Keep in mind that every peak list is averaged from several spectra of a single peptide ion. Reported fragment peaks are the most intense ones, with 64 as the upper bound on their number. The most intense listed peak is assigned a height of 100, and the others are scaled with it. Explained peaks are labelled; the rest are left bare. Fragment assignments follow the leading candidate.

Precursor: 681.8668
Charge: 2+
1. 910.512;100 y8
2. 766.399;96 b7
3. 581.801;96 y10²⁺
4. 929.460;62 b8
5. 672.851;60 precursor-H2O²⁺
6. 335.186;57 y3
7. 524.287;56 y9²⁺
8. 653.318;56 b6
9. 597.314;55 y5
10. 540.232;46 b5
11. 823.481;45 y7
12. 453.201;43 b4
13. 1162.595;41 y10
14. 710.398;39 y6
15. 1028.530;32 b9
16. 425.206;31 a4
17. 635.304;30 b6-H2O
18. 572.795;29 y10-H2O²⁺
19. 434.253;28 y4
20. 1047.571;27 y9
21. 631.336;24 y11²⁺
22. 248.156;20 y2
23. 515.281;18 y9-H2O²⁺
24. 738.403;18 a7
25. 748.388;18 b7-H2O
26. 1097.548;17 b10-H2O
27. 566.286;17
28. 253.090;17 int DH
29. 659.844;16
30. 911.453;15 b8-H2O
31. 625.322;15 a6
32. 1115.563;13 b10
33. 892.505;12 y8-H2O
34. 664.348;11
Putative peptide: TVDHSLIYVSTK
Estimated probability: 0.99
Could also be: -
Modifications: none; Molecular formula: C61H99N15O20; Intensity explained: 97%; Cleavages seen: 10 of 11

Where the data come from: Species sampled: Zea mays. Frag. method: CID.